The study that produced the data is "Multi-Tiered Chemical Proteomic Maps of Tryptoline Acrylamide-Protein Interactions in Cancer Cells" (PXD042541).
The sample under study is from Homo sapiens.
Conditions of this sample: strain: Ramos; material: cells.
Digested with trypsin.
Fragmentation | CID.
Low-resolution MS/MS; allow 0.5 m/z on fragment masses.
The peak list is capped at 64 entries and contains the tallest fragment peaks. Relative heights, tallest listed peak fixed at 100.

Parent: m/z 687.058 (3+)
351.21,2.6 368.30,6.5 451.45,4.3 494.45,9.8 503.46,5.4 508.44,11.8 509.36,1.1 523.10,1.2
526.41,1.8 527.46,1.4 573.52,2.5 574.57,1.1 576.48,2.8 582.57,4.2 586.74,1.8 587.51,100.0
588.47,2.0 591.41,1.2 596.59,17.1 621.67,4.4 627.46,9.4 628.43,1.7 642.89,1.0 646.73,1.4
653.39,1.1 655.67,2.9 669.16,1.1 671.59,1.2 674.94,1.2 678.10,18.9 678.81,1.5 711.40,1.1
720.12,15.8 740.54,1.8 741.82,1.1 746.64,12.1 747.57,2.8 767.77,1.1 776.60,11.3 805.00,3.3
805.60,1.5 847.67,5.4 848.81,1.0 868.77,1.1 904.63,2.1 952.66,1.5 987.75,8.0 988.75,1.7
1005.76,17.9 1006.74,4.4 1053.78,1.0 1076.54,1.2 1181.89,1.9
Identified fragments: y1 at 451.45, y2 at 508.44, y2 isotope at 509.36, b7-H2O 2+ at 582.57, y3 at 621.67, b8 2+ at 655.67, b9 2+ at 720.12, b10 2+ at 776.60, b11 2+ at 805.00
Putative peptide: (+304.21)-LEEYLTQQEIGK(+304.21) (prob. 90%)
Elemental formula: C80[13C]14H153N17[15N]4O29; Cleavages seen: 4 of 11; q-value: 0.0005; Neutral mass: 2058.152 Da